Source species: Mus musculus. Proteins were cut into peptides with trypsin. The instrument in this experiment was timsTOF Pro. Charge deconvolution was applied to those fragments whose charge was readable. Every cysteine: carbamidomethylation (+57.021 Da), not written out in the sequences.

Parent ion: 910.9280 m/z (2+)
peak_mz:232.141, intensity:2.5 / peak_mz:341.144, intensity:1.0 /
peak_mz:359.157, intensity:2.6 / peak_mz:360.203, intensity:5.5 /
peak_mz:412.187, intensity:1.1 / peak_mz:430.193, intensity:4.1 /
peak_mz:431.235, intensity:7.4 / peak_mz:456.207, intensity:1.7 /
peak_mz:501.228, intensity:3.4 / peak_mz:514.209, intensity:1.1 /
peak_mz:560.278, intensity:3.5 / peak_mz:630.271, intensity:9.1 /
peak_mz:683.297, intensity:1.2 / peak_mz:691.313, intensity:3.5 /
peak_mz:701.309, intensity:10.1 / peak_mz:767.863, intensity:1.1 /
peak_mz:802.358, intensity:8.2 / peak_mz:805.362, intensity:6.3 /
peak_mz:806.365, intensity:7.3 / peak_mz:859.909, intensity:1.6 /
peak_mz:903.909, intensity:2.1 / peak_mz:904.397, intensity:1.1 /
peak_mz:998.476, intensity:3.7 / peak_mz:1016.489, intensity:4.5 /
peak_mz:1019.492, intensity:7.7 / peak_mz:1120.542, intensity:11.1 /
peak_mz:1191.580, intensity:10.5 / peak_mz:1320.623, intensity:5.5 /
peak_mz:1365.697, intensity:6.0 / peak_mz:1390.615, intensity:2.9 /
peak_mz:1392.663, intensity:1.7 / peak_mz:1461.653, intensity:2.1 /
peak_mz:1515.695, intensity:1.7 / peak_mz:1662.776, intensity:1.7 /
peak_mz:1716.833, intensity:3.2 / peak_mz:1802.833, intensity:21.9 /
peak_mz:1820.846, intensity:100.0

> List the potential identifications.
SAEAAAEATK(hib)NMEAGAGR (0.90)

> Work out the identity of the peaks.
y2 = 232.141, b4-18 = 341.144, b4 = 359.157, y4 = 360.203, b5 = 430.193, y5 = 431.235, b6 = 501.228, y6 = 560.278, b7 = 630.271, b8-18 = 683.297, y7 = 691.313, b8 = 701.309, b9 = 802.358, y8 = 805.362, b10-18 = 998.476, b10 = 1016.489, y9 = 1019.492, y10 = 1120.542, y11 = 1191.580, y12 = 1320.623, b13 = 1390.615, b14 = 1461.653, y16 = 1662.776, p = 1820.846

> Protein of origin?
Triokinase/FMN cyclase (Tkfc, Q8VC30), residues 526 to 543.

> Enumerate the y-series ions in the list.
y2, y4, y5, y6, y7, y8, y9, y10, y11, y12 and y16.

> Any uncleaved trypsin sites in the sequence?
None.

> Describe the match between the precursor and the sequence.
Theoretical m/z = 910.9258, thus error = +2.4 ppm.